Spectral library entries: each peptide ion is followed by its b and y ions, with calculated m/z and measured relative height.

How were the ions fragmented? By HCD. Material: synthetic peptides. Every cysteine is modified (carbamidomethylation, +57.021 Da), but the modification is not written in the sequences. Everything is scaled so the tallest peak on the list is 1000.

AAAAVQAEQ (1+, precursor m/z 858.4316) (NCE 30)
pk 143.08 130 = b2
pk 147.08 90 = y1
pk 214.12 100 = b3
pk 276.12 100 = y2
pk 347.16 130 = y3
pk 384.22 1000 = b5
pk 475.21 330 = y4
pk 512.28 510 = b6
pk 583.32 400 = b7
pk 712.36 190 = b8

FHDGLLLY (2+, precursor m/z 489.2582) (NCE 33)
pk 182.08 1000 = y1
pk 285.13 220 = b2
pk 295.17 200 = y2
pk 400.16 110 = b3
pk 457.18 140 = b4
pk 570.27 710 = b5
pk 683.35 1000 = b6
pk 796.44 160 = b7

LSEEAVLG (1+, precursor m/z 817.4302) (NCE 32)
pk 189.12 172 = y2
pk 201.12 234 = b2
pk 330.17 172 = b3
pk 459.21 375 = b4
pk 530.25 1000 = b5
pk 629.31 500 = b6
pk 742.40 62 = b7

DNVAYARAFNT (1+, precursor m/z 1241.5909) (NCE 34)
pk 230.08 250 = b2
pk 329.15 460 = b3
pk 400.18 500 = b4
pk 563.25 180 = b5
pk 608.32 80 = y5
pk 634.28 120 = b6
pk 679.35 60 = y6
pk 790.38 270 = b7
pk 842.42 50 = y7
pk 861.42 50 = b8
pk 913.45 50 = y8
pk 1008.49 100 = b9
pk 1012.52 40 = y9
pk 1122.53 190 = b10
pk 1126.56 1000 = y10